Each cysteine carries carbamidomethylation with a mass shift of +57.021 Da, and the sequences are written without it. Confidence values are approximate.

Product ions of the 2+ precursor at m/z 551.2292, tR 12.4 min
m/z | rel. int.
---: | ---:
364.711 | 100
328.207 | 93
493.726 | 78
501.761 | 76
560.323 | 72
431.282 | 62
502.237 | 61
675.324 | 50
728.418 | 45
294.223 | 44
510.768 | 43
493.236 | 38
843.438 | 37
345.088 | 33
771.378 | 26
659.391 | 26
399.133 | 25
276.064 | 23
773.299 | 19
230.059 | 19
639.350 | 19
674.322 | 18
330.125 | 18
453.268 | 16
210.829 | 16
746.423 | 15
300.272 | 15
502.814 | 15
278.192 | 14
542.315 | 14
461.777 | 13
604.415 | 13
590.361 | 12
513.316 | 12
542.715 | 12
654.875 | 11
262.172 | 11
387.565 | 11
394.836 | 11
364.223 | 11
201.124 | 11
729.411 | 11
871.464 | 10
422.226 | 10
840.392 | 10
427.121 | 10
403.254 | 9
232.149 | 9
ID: CDS[Phospho]VEHLR[Label:13C(6)] (prob. 0.99)
PTMs: phosphorylation on S3 and a heavy SILAC label on R8
Elemental formula: C34[13C]6H67N14O18PS
Share of listed intensity explained: 40%
Cleavages seen: 5 of 7
From protein: SH3 domain-binding protein 5-like (SH3BP5L, Q7L8J4)
Residues: 348-355
Taxon: Homo sapiens
Order not fixed by the main ion series: C1-D2, L7-R8
Peak assignments: b2 = 276.064, y2 = 294.223, b3-H3PO4 = 345.088, y6-H3PO4++ = 364.711, y7-H3PO4++ = 422.226, y3 = 431.282, precursor-H3PO4++ = 502.237, y4-H2O = 542.315, precursor-NH3++ = 542.715, y4 = 560.323, y5 = 659.391, y6-H3PO4 = 728.418, y7-H3PO4 = 843.438

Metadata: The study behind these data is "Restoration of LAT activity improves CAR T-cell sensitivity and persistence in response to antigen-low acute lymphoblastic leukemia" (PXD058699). The specimen is from Homo sapiens. The protease used was trypsin. These are HCD spectra acquired on Q Exactive HF-X.